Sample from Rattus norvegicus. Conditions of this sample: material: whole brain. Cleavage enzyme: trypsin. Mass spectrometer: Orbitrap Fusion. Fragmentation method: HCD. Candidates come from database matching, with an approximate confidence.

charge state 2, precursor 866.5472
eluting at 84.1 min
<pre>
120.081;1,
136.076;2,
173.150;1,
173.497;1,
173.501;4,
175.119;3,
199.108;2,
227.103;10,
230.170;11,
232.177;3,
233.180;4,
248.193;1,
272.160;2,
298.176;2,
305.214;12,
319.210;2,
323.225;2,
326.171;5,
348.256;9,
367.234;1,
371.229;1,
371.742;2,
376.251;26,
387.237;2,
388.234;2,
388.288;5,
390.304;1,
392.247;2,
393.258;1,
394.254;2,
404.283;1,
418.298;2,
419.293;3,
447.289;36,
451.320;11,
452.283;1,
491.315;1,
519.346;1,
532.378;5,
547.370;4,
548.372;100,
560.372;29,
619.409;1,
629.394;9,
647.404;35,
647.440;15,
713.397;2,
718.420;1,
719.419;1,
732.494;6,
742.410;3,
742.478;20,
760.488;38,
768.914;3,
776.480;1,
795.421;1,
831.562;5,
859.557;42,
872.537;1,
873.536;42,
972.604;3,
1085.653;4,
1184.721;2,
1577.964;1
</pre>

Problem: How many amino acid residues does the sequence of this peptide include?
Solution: Residue count: 11.

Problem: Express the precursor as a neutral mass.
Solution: The neutral mass is 1731.080 Da, from (m/z − 1.00728) × 2.

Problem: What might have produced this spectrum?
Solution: [TMTpro]-AAISLVPEVPK[TMTpro]
ID confidence: high

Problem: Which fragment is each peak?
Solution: 451.320 is y1 +K[TMTpro] | 548.372 is y2 +P | 647.440 is y3 +V | 776.480 is y4 +E | 873.536 is y5 +P | 972.604 is y6 +V | 376.251 is b1 +[TMTpro]-A | 447.289 is b2 +A | 560.372 is b3 +I | 647.404 is b4 +S | 760.488 is b5 +L | 859.557 is b6 +V | 1085.653 is b8 +PE | 1184.721 is b9 +V | 629.394 is b4-H2O | 742.478 is b5-H2O | 348.256 is a1 | 419.293 is a2 | 532.378 is a3 | 619.409 is a4 | 732.494 is a5 | 831.562 is a6 | 199.108 is PE-CO internal | 227.103 is PE internal | 272.160 is AIS internal | 326.171 is VPE internal | 305.214 is tag ion

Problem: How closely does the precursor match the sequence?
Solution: A theoretical m/z of 866.5469 puts the error at +0.4 ppm.

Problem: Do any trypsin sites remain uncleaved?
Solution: None were missed.

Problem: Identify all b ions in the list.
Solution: b1, b2, b3, b4, b5, b6, b8 and b9.

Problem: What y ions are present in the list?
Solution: y1, y2, y3, y4, y5 and y6.